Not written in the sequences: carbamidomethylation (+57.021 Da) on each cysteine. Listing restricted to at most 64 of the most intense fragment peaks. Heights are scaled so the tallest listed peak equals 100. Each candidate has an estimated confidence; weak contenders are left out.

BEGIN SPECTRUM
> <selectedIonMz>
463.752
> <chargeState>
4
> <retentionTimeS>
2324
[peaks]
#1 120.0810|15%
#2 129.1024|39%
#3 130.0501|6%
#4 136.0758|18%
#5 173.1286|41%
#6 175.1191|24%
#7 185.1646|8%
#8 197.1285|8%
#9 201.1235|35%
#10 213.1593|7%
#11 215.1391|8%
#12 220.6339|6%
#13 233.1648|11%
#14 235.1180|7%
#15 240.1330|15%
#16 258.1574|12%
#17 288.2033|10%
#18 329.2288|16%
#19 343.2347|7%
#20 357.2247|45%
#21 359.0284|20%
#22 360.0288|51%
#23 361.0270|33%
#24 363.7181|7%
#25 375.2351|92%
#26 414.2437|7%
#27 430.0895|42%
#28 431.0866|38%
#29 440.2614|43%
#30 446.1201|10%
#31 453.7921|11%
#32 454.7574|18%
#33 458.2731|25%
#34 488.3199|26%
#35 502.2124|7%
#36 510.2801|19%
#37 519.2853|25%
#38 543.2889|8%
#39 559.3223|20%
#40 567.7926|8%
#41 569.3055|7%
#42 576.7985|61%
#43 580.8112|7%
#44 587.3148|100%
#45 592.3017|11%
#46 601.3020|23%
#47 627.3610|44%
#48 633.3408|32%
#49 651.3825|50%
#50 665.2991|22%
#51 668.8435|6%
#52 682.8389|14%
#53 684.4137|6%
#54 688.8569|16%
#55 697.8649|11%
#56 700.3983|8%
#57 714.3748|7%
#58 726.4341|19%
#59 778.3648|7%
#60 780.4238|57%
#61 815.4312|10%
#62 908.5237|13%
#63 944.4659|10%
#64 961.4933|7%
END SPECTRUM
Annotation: 175.1191 = y1, 288.2033 = y2, 375.2351 = y3, 488.3199 = y4, 651.3825 = y5, 780.4238 = y6, 908.5237 = y7, 519.2853 = y8++, 576.7985 = y9++, 633.3408 = y10++, 697.8649 = y11++, 258.1574 = b2, 357.2247 = b3, 458.2731 = b4, 587.3148 = b5, 700.3983 = b6, 815.4312 = b7, 944.4659 = b8, 601.3020 = b10++, 682.8389 = b11++, 510.2801 = y8-H2O++, 567.7926 = y9-H2O++, 688.8569 = y11-H2O++, 440.2614 = b4-H2O, 220.6339 = b4-H2O++, 569.3055 = b5-H2O, 592.3017 = b10-H2O++, 329.2288 = a3, 559.3223 = a5, 173.1286 = internal TV-CO, 201.1235 = internal TV, 502.2124 = internal DEKE, 136.0758 = Y immonium
Top candidate: RTVTEIDEKEYISLR - secure
Modified residues: none
Monoisotopic mass: 1850.9738 Da
Protein match: Proteasome activator complex subunit 3 (PSME3, P61289)
Taxon: Homo sapiens
Measured neutral mass: 1850.979 Da

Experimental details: Organism(s): Homo sapiens. enzyme=trypsin. Frag. method: HCD.